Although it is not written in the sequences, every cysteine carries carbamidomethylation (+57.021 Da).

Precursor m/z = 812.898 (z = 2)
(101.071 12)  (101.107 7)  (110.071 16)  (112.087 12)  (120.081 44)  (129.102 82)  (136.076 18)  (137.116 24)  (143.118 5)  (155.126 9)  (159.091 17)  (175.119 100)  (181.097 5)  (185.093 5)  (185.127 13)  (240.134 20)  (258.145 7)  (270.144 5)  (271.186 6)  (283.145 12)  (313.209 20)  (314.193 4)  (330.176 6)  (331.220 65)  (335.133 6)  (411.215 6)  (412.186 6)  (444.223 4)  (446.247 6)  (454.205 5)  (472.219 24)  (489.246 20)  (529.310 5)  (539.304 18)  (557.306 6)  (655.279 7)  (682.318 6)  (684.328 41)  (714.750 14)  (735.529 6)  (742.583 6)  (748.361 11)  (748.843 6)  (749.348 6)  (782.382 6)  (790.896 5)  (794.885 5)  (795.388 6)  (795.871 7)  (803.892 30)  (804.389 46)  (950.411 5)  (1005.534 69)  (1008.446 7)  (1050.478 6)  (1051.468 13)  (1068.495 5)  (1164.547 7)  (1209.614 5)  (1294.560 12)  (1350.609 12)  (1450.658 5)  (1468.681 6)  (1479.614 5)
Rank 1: KEWLTNFMEDRR (prob. 99%)
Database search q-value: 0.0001; Neutral mass: 1623.781 Da
Ion assignments: 175.12 is y1, 331.22 is y2, 804.39 is precursor-17^2, 120.08 is immonium F, 684.33 is y10^2, 803.89 is precursor-18^2, 240.13 is b2-18, 313.21 is y2-18, 539.30 is b4-18, 159.09 is immonium W, 1051.47 is y8-17, 112.09 is immonium R-17, 1294.56 is b10, 1350.61 is y10-17, 258.15 is b2, 101.11 is a1, 1164.55 is y9-17, 1050.48 is y8-18, 749.35 is y11^2+i, 557.31 is b4, 748.84 is y11^2, 446.25 is y3, 1068.50 is y8, 950.41 is y7-17, 529.31 is a4, 1450.66 is b11, 444.22 is b3, 314.19 is y2-17

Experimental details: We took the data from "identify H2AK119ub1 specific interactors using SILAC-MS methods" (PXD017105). Material from Homo sapiens was analysed. SILAC-labelled 293T nuclear extract; pull-down with biotinylated H2A or H2AK119ub1 mononucleosomes on streptavidin beads; light and heavy eluates combined, in-gel digested; nano-LC-MS/MS on Easy nLC 1000 with Q Exactive. Sample conditions: strain: HEK293T; material: nuclear extract pull-down; extract: mononucleosome pull-down, in-gel digest; bait: H2AK119ub1 mononucleosome and unmodified H2A mononucleosome mixed. Digestion protease: trypsin. Instrument: Q Exactive; fragmentation: HCD.